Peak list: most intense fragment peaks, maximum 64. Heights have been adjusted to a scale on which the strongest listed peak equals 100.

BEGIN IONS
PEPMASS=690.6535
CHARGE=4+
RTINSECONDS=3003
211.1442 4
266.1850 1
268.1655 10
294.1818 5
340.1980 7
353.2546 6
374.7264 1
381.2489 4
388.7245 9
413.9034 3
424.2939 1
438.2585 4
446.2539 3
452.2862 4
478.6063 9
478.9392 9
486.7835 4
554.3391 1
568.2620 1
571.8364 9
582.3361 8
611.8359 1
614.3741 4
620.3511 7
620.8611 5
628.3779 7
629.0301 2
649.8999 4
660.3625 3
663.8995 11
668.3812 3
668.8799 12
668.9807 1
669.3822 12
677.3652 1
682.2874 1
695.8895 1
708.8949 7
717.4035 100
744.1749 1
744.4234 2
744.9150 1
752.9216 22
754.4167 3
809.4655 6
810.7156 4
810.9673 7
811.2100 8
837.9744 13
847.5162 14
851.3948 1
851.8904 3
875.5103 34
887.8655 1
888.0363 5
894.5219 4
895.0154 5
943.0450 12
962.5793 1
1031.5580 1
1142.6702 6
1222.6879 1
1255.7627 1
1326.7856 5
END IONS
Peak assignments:
- 717.40: y14++
- 875.51: b9+
- 752.92: y15++
- 847.52: a9+
- 837.97: y17++
- 943.05: y19++
- 669.38: y13++ 13C
- 668.88: y13++
- 663.90: b14++
- 268.17: internal GPL
- 478.94: y14+++ 13C
- 478.61: y14+++
- 571.84: b12++
- 388.72: b8++
- 582.34: b6+
- 628.38: b13++
- 620.35: y6+
- 708.89: y14-NH3++
- 340.20: b7++
- 1142.67: b12+
- 294.18: internal PPV
- 895.02: y18++ 13C
- 1326.79: b14+
- 452.29: internal PLGIA
- 486.78: b10++
- 894.52: y18++
- 381.25: internal PLGI
- 438.26: b9++
- 211.14: internal PL
- 413.90: y12+++
- 446.25: y13+++
- 660.36: y13-NH3++
- 629.03: y19+++
- 1255.76: b13+
- 611.84: y12-NH3++
- 554.34: a6+
- 677.37: y7+
Call: GR[+14.0157]SGPLPPVPLGIAPPPPTPR[+14.0157]GPPPPGR (0.80) or anything else (0.20)
Neutral mass: 2758.585 Da

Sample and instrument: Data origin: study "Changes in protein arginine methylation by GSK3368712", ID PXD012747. The sample analysed here came from Homo sapiens. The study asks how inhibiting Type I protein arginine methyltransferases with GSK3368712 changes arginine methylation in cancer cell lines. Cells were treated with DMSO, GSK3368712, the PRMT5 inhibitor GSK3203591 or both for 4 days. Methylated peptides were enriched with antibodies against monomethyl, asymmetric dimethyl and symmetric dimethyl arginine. The digesting enzyme was trypsin. MS2 fragmentation method: HCD.